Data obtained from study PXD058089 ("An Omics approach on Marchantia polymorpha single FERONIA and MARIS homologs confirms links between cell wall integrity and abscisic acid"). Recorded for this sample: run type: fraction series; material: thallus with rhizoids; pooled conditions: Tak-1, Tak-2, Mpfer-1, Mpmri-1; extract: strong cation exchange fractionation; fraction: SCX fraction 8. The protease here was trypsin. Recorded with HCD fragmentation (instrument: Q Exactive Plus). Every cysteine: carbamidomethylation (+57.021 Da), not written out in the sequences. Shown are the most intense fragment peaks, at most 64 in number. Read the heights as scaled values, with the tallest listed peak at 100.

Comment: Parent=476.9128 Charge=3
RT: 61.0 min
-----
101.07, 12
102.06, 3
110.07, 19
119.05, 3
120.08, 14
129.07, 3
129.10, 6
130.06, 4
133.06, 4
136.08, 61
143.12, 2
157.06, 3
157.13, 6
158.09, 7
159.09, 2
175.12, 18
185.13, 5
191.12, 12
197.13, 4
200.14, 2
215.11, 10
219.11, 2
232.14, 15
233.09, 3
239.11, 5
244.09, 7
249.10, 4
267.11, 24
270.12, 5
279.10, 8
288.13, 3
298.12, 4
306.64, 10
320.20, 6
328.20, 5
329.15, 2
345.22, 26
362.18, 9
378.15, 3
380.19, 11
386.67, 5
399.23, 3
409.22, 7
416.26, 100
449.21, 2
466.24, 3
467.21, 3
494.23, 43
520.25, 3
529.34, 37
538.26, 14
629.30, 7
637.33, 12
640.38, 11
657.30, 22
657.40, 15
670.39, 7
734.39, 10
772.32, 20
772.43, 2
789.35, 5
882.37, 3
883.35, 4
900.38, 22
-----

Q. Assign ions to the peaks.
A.
- 175.12: y1 +R
- 232.14: y2 +G
- 345.22: y3 +L
- 416.26: y4 +A
- 529.34: y5 +I
- 657.40: y6 +Q
- 772.43: y7 +D
- 267.11: b2 +HE
- 380.19: b3 +L
- 494.23: b4 +N
- 657.30: b5 +Y
- 329.15: b5(2+)
- 772.32: b6 +D
- 386.67: b6(2+)
- 900.38: b7 +Q
- 158.09: y1-NH3
- 215.11: y2-NH3
- 328.20: y3-NH3
- 399.23: y4-NH3
- 640.38: y6-NH3
- 637.33: y11-H2O(2+)
- 249.10: b2-H2O
- 362.18: b3-H2O
- 378.15: b6-NH3(2+)
- 882.37: b7-H2O
- 883.35: b7-NH3
- 239.11: a2
- 466.24: a4
- 629.30: a5
- 157.13: internal IA-CO
- 185.13: internal IA
- 244.09: internal DQ
- 279.10: internal YD
- 101.07: immonium Q
- 102.06: immonium E
- 110.07: immonium H
- 136.08: immonium Y

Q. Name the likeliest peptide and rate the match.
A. HELNYDQIALGR (confidence 99%)